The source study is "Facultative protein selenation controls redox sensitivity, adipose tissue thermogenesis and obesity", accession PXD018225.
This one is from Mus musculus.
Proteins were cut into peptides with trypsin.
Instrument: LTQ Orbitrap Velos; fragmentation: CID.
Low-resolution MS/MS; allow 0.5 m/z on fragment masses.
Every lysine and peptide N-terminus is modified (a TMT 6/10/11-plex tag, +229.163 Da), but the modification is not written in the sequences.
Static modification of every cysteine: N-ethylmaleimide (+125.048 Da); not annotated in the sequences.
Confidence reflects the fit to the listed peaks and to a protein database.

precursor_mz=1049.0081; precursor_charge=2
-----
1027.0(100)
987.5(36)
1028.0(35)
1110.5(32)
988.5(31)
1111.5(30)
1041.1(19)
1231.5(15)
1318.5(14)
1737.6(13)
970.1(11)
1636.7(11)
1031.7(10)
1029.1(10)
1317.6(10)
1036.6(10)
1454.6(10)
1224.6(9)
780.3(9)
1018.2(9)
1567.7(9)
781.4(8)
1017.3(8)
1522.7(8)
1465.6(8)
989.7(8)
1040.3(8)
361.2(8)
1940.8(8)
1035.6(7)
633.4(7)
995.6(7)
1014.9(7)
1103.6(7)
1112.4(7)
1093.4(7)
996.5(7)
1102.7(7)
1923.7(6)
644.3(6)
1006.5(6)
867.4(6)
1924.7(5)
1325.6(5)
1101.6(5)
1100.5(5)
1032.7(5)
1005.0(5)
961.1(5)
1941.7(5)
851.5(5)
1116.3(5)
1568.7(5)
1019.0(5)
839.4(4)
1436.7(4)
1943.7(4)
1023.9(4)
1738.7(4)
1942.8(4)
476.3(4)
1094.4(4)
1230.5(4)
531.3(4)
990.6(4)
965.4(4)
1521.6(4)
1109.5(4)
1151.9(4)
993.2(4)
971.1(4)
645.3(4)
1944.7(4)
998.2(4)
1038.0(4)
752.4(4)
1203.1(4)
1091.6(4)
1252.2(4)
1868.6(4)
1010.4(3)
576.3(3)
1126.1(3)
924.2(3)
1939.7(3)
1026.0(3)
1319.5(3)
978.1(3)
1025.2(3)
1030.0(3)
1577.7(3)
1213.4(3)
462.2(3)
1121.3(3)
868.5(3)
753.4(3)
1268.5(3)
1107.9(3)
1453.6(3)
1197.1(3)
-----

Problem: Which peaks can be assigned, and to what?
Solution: 987.5: y7 | 1110.5: b9 | 1317.6: y11 | 780.3: b5 | 361.2: b1 | 633.4: b4 | 995.6: b8 | 1093.4: b9-NH3 | 644.3: y4 | 867.4: b6 | 839.4: a6 | 1436.7: b12-NH3 | 1094.4: b9-NH3 iso1 | 1230.5: y10 | 531.3: y3 | 1521.6: y13 | 576.3: b3 | 462.2: b2 | 868.5: b6 iso1 | 1453.6: b12

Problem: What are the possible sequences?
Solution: MTNGFSGADLTEICQR (prob. 0.99)

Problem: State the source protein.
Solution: Transitional endoplasmic reticulum ATPase (Vcp, Q01853), residues 678 to 693.

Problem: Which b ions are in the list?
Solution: b1, b2, b3, b4, b5, b6, b8, b9 and b12.

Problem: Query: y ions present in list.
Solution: y3, y4, y7, y10, y11 and y13.